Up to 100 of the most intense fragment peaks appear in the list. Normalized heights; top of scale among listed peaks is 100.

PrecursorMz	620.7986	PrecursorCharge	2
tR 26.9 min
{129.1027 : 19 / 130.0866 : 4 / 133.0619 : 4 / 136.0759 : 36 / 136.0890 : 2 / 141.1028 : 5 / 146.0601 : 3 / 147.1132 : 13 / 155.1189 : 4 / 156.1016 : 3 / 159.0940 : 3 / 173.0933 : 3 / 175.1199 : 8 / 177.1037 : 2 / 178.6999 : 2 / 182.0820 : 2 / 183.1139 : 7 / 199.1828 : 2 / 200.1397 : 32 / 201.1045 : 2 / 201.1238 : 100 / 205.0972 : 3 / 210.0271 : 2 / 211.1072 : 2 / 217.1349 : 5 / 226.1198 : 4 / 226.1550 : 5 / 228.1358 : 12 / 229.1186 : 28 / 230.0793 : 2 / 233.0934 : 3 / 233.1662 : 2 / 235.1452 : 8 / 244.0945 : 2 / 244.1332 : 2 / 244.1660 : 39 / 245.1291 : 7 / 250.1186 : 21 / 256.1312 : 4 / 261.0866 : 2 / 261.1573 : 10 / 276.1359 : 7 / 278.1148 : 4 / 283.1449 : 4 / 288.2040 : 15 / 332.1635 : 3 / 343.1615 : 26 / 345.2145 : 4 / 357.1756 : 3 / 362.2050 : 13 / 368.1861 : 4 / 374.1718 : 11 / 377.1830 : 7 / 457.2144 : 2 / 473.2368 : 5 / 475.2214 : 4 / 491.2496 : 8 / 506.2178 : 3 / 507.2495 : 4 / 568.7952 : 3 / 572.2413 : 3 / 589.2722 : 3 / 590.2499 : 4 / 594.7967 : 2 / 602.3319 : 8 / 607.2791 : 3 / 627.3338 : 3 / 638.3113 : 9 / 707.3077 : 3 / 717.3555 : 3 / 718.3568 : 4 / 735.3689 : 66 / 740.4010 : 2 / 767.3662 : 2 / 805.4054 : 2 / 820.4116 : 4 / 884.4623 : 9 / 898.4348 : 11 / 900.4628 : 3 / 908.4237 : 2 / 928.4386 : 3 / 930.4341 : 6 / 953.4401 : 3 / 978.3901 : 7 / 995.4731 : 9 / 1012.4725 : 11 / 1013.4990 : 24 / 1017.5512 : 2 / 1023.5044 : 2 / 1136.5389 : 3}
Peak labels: 147.1132 (y1 +K), 261.1573 (y2 +N), 362.2050 (y3 +T), 491.2496 (y4 +E), 638.3113 (y5 +F), 735.3689 (y6 +P), 368.1861 (y6^2), 898.4348 (y7 +Y), 1012.4725 (y8 +N), 229.1186 (b2 +DI), 343.1615 (b3 +N), 506.2178 (b4 +Y), 129.1027 (y1-18), 130.0866 (y1-17), 244.1332 (y2-17), 473.2368 (y4-18), 717.3555 (y6-18), 211.1072 (b2-18), 201.1238 (a2), 200.1397 (IN-28 internal), 217.1349 (PF-28 internal), 228.1358 (IN internal), 245.1291 (PF internal), 250.1186 (NY-28 internal), 278.1148 (NY internal), 374.1718 (PFE internal), 475.2214 (PFET internal), 136.0759 (Imm-Y)
Rank 1: DINYPFETNK (prob. 0.99)
Elemental formula: C56H81N13O19
Bonds covered: 8 of 9
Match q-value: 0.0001
Neutral mass: 1239.583 Da

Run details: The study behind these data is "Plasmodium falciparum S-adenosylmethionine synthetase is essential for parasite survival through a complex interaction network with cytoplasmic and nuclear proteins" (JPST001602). Recorded for this sample: organism: Plasmodium falciparum; strain: NF54; extract: streptavidin pull-down of biotinylated proteins; method: nanoLC-MS/MS Orbitrap Exploris 480 DDA positive mode. Proteolytic enzyme: trypsin. Ion dissociation was performed by HCD.